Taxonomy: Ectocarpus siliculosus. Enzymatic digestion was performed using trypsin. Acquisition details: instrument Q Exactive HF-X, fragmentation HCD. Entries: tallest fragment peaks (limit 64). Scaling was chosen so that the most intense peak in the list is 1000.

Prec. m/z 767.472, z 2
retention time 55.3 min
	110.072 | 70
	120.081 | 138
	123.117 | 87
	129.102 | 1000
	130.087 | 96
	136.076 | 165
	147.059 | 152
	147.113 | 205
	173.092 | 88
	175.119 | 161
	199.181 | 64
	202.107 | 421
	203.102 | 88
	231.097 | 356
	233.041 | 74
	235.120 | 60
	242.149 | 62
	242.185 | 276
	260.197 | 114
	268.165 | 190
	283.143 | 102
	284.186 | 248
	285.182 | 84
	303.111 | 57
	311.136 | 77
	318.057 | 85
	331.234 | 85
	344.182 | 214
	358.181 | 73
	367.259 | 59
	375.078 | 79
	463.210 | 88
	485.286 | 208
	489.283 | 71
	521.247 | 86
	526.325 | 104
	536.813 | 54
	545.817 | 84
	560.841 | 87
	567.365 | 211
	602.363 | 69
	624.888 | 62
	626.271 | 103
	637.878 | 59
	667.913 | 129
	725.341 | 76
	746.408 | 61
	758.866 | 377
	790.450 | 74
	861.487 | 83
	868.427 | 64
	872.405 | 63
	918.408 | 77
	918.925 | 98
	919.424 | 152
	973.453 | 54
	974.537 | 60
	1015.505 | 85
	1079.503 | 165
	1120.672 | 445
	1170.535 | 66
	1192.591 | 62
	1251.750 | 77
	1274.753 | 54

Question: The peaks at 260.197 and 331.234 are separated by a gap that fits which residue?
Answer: The peaks are 71.037 apart, matching alanine (A) with residue mass 71.037.

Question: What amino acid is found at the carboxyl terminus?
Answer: K (lysine).

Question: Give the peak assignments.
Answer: {"y1-18": 129.102, "y10": 1120.672, "y2-18": 242.185, "y1": 147.113, "b3-18": 268.165, "y2": 260.197, "y1-17": 130.087, "b2": 173.092, "y10^2": 560.841, "y3": 331.234, "b10^2": 545.817, "imm(H)": 110.072, "b11^2": 602.363, "y11^2": 624.888, "b12^2": 637.878, "b10-18^2": 536.813, "b12": 1274.753}

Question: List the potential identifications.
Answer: ATLKPHIDTLLALK, secure, 99%